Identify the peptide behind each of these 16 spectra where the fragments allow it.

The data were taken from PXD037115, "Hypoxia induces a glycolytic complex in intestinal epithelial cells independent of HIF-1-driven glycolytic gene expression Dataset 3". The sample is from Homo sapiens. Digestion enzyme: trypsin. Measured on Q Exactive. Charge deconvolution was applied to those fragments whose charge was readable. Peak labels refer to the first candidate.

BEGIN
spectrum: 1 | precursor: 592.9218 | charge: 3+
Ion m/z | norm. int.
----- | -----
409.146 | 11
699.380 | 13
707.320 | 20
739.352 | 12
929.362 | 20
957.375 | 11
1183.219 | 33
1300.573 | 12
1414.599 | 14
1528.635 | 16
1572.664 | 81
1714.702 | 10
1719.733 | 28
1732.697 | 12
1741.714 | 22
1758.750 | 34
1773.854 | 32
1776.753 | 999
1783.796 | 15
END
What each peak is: 707.320: y6, 1414.599: y12, 1572.664: y14 +GT, 1719.733: y15 +F, 957.375: b9, 1776.753: precursor
Call: GFGTDEQAIIDC[+57.0215]LGSR, carrying a calcium ion in place of two protons (+37.947 Da) at an undetermined site (0.40)

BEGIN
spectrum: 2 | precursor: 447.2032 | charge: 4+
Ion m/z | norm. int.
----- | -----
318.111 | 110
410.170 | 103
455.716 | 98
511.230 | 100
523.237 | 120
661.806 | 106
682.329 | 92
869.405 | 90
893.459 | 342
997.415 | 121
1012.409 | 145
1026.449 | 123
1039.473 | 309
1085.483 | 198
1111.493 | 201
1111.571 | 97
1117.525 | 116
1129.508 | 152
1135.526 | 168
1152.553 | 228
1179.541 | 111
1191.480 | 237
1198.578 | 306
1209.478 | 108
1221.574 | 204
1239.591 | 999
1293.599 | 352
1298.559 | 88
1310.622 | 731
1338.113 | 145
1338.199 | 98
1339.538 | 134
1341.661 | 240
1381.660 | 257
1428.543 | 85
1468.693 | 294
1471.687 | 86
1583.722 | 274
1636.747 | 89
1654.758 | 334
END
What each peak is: 455.716: y7²⁺, 1039.473: y8 +E, 1152.553: y9 +L, 1239.591: y10 +S, 1310.622: y11 +A, 1381.660: y12 +A, 1468.693: y13 +S, 1583.722: y14 +D, 1654.758: y15 +A, 318.111: b3 +MAD, 511.230: y8-H2O²⁺, 1135.526: y9-NH3, 1221.574: y10-H2O, 1293.599: y11-NH3, 682.329: y12-H2O²⁺, 1636.747: y15-H2O
Call: MADSAASLEQQLEQVK plus a calcium ion in place of two protons (+37.947 Da), site not determined (0.90)

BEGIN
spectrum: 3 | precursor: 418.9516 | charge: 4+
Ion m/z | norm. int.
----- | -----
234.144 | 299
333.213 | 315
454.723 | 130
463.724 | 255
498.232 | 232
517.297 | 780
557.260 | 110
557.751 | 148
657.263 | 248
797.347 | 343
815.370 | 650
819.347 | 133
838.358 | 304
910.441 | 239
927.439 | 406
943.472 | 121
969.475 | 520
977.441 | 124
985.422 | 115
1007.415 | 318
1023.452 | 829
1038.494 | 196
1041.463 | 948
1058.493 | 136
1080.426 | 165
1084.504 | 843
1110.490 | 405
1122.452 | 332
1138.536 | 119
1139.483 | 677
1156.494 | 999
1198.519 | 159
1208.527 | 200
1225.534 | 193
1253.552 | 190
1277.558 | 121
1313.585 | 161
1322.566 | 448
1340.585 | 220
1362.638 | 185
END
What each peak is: 234.144: y2 +SK, 333.213: y3 +V, 517.297: y5 +PS, 557.260: y10²⁺, 1041.463: b9, 1156.494: b10 +D, 1253.552: b11 +P, 1340.585: b12 +S, 1023.452: b9-H2O, 1139.483: b10-NH3, 1322.566: b12-H2O
Call: NGFIQSLKDDPSVSK + a calcium ion in place of two protons (+37.947 Da) (site open) (0.40)

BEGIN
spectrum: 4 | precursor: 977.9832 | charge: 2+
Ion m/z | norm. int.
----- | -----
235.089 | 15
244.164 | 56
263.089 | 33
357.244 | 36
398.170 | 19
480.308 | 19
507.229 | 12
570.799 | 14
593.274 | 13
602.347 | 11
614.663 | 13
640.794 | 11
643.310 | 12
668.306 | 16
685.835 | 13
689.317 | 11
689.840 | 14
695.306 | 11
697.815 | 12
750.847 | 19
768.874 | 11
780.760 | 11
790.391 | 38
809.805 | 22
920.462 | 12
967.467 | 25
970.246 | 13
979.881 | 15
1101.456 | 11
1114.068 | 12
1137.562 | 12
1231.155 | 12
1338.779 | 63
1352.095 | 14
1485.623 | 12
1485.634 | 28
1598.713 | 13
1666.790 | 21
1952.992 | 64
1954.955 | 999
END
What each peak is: 244.164: y2 +PK, 357.244: y3 +L, 398.170: b3 +FLD[+21.9819], 1485.634: b13, 1598.713: b14 +L, 1954.955: precursor
Call: FLDGNELTLADC[+57.0215]NLLPK + a sodium ion in place of a proton (+21.982 Da) (site open) (0.40)

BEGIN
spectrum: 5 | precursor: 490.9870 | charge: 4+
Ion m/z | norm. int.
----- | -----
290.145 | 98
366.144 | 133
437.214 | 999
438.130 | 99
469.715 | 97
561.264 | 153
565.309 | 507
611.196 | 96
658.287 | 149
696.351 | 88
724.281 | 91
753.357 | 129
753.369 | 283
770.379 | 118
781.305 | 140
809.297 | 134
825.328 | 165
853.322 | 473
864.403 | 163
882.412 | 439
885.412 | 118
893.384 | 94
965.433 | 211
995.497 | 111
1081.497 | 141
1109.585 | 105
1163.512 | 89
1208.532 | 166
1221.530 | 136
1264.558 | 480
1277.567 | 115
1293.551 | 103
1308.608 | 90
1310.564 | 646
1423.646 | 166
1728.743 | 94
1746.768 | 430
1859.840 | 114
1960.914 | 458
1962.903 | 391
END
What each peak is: 290.145: y2 +DR, 437.214: y3 +F, 565.309: y4 +K, 696.351: y5 +M, 753.369: y6 +G, 882.412: y7 +E, 995.497: y8 +I, 1746.768: y14, 1859.840: y15 +L, 611.196: b5, 724.281: b6 +L, 853.322: b7 +E, 1208.532: b10 +IIE, 864.403: y7-H2O, 1728.743: y14-H2O, 1960.914: precursor
Call: TLNDELEIIEGMKFDR with a potassium ion in place of a proton (+37.956 Da) (unlocalised) (0.90)

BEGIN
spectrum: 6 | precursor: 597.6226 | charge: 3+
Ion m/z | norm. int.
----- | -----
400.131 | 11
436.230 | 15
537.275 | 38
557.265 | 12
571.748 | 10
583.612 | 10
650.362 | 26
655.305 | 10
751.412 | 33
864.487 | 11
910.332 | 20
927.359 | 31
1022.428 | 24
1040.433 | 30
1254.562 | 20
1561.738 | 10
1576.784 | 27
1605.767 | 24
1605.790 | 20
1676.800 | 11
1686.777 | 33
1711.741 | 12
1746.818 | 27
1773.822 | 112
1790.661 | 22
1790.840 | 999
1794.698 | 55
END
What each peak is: 436.230: y3 +FNR, 537.275: y4 +T, 650.362: y5 +L, 751.412: y6 +T, 864.487: y7 +L, 1605.767: y13, 1676.800: y14 +A, 927.359: b8, 1040.433: b9 +L, 1254.562: b11 +TL, 910.332: b8-NH3, 1022.428: b9-H2O, 1790.840: precursor
Call: NASEMIDKLTLTFNR and a calcium ion in place of two protons (+37.947 Da), position not fixed by the fragments (0.90)

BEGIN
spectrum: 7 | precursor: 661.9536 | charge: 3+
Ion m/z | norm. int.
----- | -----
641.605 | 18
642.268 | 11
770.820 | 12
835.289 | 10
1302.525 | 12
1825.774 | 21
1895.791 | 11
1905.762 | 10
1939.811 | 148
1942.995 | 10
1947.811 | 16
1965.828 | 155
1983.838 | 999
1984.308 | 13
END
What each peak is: 1302.525: y10, 770.820: y12²⁺ +TH, 1825.774: y15 +ADV, 1983.838: precursor
Call: GTADVTHDLQEMKEESR, carrying a potassium ion in place of a proton (+37.956 Da) at an undetermined site (0.40)

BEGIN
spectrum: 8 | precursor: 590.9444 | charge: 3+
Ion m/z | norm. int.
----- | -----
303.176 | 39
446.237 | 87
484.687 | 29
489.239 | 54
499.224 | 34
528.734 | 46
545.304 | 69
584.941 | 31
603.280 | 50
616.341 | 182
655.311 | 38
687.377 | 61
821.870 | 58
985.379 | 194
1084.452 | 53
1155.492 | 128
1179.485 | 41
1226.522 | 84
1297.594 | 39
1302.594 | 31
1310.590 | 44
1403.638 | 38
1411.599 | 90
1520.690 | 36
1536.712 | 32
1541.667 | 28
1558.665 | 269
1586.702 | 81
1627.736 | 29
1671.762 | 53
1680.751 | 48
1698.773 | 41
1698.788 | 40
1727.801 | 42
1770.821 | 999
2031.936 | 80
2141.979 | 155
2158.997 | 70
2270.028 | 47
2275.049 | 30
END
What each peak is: 446.237: y4, 545.304: y5 +V, 616.341: y6 +A, 687.377: y7 +A, 1411.599: y13, 1558.665: y14 +F, 1671.762: y15 +I, 985.379: b8, 1084.452: b9 +V, 1155.492: b10 +A, 1226.522: b11 +A, 1541.667: y14-NH3, 584.941: precursor-H2O³⁺, 1770.821: precursor
Call: VIFLEDDDVAAVVDGR + a potassium ion in place of a proton (+37.956 Da) (site open) (0.90)

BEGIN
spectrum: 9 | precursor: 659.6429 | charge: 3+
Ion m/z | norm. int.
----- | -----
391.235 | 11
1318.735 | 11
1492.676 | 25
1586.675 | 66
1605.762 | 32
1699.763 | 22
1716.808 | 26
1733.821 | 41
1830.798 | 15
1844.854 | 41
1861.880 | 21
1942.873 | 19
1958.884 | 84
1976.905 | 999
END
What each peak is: 391.235: y3 +LMK, 1492.676: y12, 1605.762: y13 +L, 1733.821: y14 +Q, 1861.880: y15 +Q, 1586.675: b13, 1699.763: b14 +L, 1830.798: b15 +M, 1716.808: y14-NH3, 1844.854: y15-NH3, 1976.905: precursor
Call: DQQLEALQQEHLDLMK, carrying a potassium ion in place of a proton (+37.956 Da) at an undetermined site (0.40)

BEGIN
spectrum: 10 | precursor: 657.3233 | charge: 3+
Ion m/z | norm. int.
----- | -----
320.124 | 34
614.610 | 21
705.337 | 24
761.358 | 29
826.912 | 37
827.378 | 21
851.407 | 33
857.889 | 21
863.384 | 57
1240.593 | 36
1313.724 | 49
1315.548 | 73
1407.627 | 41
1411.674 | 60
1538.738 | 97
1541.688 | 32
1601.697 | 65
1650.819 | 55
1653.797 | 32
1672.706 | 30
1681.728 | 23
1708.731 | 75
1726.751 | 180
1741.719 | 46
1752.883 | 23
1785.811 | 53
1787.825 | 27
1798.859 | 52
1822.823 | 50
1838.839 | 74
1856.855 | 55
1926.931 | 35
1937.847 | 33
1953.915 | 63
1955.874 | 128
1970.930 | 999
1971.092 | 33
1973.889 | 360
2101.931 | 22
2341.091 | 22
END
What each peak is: 1601.697: y13, 857.889: y14²⁺ +L, 1785.811: y15 +A, 1856.855: y16 +A, 1240.593: b12, 1838.839: y16-H2O
Call: LAALPENPPAIDWAYYK, carrying a potassium ion in place of a proton (+37.956 Da) at an undetermined site (0.40)

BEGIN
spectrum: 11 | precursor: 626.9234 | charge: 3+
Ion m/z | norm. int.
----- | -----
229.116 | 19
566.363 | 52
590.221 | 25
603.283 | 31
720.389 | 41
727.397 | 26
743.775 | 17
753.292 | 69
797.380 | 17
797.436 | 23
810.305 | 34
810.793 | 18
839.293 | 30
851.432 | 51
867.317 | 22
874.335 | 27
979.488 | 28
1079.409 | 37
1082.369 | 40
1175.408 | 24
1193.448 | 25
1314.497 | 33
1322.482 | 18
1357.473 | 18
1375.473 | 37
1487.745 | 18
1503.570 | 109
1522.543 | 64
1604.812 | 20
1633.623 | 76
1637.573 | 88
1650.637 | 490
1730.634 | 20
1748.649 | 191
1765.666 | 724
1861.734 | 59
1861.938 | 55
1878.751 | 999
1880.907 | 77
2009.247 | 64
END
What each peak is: 797.380: y6, 1193.448: y9 +DE[+37.9469]N, 1503.570: y11 +YF, 1650.637: y12 +F, 1765.666: y13 +D, 229.116: b2 +ID, 1082.369: b8, 743.775: y11-NH3²⁺, 1633.623: y12-NH3, 1748.649: y13-NH3, 874.335: y13-H2O²⁺, 1878.751: precursor
Call: IDFYFDENPYFENK plus a calcium ion in place of two protons (+37.947 Da), site not determined (0.35)

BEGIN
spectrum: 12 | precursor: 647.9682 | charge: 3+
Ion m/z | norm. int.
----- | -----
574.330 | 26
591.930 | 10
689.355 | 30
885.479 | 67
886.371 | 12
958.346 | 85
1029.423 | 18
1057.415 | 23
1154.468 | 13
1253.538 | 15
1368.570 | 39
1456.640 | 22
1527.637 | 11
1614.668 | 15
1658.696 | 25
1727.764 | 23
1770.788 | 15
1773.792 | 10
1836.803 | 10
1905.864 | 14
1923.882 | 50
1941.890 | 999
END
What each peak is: 574.330: y6, 689.355: y7 +D, 885.479: y9 +PV, 1456.640: y14, 1658.696: y16 +SD, 958.346: b9, 1057.415: b10 +V, 1154.468: b11 +P, 1253.538: b12 +V, 1368.570: b13 +D, 1029.423: a10, 1941.890: precursor
Call: GLLSDSMTDVPVDTGVAAR + a calcium ion in place of two protons (+37.947 Da) (site open) (0.40)

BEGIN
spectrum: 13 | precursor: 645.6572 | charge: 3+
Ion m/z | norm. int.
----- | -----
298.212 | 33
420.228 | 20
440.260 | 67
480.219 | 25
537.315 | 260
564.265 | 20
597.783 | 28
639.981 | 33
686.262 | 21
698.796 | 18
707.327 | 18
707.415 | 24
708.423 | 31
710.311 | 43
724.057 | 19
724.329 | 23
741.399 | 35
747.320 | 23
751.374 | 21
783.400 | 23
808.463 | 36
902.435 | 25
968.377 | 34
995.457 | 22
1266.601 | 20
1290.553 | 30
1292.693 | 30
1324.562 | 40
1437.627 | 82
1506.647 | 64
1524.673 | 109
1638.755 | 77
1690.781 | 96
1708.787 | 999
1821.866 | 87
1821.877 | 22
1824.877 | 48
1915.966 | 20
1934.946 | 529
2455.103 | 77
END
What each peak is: 420.228: y3 +WSK, 741.399: y6 +HLA, 1324.562: y11, 1437.627: y12 +I, 1524.673: y13 +S, 1708.787: y15 +AL, 1821.866: y16 +I, 298.212: b3 +LIA, 710.311: y12-H2O²⁺, 1506.647: y13-H2O, 1690.781: y15-H2O, 902.435: y16-H2O²⁺, 639.981: precursor-NH3³⁺, 1934.946: precursor
Call: LIALSIDSVEDHLAWSK with a calcium ion in place of two protons (+37.947 Da); the site is not settled (0.90)

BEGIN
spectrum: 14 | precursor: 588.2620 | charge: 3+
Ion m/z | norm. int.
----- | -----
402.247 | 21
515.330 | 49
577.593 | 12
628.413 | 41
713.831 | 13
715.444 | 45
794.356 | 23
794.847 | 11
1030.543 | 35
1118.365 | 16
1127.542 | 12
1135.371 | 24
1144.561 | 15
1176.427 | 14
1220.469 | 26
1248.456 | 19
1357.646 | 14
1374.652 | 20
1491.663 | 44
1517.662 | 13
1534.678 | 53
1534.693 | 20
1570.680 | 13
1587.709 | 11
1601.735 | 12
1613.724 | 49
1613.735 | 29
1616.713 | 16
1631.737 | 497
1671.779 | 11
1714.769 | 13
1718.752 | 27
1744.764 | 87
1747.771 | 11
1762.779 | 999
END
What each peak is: 402.247: y3 +LNR, 515.330: y4 +I, 628.413: y5 +L, 715.444: y6 +S, 1144.561: y9 +D[+37.9469]YL, 1374.652: y11 +TE, 1534.693: y12 +C[+57.0215], 1631.737: y13 +P, 1135.371: b9, 1248.456: b10 +L, 1127.542: y9-NH3, 1517.662: y12-NH3, 1613.735: y13-H2O, 1220.469: a10, 1762.779: precursor
Call: MPC[+57.0215]TEDYLSLILNR with a calcium ion in place of two protons (+37.947 Da); the site is not settled (0.90)

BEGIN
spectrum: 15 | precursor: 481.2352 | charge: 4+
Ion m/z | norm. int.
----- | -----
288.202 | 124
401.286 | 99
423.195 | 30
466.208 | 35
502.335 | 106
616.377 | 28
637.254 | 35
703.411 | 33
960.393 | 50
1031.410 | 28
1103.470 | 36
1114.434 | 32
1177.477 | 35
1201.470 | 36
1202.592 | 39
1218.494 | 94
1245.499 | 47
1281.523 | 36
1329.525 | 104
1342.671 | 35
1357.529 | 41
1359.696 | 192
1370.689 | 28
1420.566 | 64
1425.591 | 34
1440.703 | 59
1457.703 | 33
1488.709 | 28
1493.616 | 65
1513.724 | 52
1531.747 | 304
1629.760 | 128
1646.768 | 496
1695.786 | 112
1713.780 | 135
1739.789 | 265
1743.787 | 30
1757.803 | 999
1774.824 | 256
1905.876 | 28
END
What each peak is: 288.202: y2 +LR, 401.286: y3 +I, 502.335: y4 +T, 616.377: y5 +N, 703.411: y6 +S, 1531.747: y13, 1646.768: y14 +D, 1774.824: y15 +Q, 1420.566: b12, 1457.703: y12-NH3, 1513.724: y13-H2O, 1629.760: y14-NH3, 1757.803: y15-NH3, 1201.470: b10-H2O
Call: FQDGDLTLYQSNTILR, carrying a potassium ion in place of a proton (+37.956 Da) at an undetermined site (0.90)

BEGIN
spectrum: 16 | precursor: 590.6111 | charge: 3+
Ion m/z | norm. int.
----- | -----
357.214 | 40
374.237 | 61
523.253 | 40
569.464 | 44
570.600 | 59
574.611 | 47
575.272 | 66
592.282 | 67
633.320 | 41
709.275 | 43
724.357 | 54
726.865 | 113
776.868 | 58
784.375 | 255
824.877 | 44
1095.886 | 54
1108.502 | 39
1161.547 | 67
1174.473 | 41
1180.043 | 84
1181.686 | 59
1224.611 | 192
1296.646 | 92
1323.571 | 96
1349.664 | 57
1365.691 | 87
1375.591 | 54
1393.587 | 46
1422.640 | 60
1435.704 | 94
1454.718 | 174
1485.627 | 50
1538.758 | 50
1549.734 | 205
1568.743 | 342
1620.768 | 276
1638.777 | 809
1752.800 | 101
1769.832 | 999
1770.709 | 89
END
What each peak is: 374.237: y3 +QVK, 1365.691: y12, 726.865: y13²⁺ +S, 784.375: y14²⁺ +D, 523.253: y14³⁺, 1638.777: y15 +A, 357.214: y3-NH3, 1435.704: y13-NH3, 1549.734: y14-H2O, 1620.768: y15-H2O, 1769.832: precursor
Call: MADSAASLEQQLEQVK and a sodium ion in place of a proton (+21.982 Da), position not fixed by the fragments (0.35)